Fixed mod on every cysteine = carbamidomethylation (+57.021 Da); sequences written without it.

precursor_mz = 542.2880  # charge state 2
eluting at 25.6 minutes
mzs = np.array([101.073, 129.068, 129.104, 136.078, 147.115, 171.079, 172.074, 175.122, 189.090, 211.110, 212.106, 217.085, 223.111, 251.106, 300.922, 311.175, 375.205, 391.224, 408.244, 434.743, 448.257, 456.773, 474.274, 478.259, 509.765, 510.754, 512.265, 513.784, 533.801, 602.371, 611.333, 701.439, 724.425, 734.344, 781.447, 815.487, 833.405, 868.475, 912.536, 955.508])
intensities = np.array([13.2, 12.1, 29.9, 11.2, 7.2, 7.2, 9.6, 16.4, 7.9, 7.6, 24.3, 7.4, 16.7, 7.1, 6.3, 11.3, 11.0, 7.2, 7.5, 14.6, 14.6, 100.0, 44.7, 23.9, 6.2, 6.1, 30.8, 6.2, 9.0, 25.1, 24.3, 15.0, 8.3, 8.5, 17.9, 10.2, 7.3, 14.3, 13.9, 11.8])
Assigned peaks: y1 +R = 175.122, y3 +AE = 375.205, y4 +H = 512.265, y5 +V = 611.333, y6 +L = 724.425, y7 +G = 781.447, y7^2+ = 391.224, y8 +S = 868.475, y8^2+ = 434.743, y9 +S = 955.508, y9^2+ = 478.259, y10^2+ +A = 513.784, b2 +GA = 129.068, a2 = 101.073
Candidate peptides:
#1 GASSGLVHAER 0.99
Elemental formula: C44H74N16O16; Monoisotopic mass: 1082.5469 Da; Precursor error: +13.4 ppm; Bonds covered: 9 of 10; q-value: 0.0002; Protein's organism: Carnobacterium maltaromaticum

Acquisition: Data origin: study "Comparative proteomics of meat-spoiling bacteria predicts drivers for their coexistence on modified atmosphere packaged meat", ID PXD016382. Experimental condition: material: bacterial cells; medium: meat simulation medium; time: exponential growth phase. Proteins were proteolysed with trypsin. The spectra come from Q Exactive HF-X, and fragmentation was by HCD.